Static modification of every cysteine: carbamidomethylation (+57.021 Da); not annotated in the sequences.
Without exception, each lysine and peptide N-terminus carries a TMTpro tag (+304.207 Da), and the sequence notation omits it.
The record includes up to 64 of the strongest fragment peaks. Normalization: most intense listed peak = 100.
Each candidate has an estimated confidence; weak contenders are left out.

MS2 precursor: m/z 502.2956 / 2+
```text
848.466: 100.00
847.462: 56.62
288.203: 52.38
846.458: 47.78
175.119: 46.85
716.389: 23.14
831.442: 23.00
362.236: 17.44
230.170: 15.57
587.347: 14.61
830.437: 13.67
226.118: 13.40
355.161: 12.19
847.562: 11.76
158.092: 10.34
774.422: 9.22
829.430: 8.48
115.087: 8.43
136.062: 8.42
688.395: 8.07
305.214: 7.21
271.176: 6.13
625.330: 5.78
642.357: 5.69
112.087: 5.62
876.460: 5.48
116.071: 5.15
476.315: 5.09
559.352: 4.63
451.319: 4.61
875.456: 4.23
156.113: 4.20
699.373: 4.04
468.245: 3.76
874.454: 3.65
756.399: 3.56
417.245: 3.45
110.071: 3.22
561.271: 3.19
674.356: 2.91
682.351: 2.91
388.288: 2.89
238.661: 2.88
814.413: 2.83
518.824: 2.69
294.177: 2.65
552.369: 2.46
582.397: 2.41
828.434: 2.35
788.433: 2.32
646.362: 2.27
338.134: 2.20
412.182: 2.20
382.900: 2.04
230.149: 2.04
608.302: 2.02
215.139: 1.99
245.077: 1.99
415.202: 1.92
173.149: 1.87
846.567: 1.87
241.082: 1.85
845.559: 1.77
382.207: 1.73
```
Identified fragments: {"175.119": "y1", "288.203": "y2", "417.245": "y3", "642.357": "y6", "362.236": "b1", "587.347": "b4", "716.389": "b5", "158.092": "y1-NH3", "271.176": "y2-NH3", "625.330": "y6-NH3", "559.352": "a4", "688.395": "a5", "226.118": "AGP internal", "355.161": "AGPE internal", "112.087": "immonium R-NH3", "305.214": "cleaved tag"}
Peptide candidates:
* GAGPEIR (probable)
Mods: only the fixed ones; Monoisotopic mass: 1002.5783 Da; Backbone bonds with an ion: 4 of 6; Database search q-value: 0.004; Species: Homo sapiens; Neutral mass: 1002.577 Da; Order not shown by the fragments: A2-P4

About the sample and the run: Species sampled: Homo sapiens. Proteolysis was carried out with trypsin. The peptide ions were fragmented by HCD; the mass spectrometer was Orbitrap Exploris 480.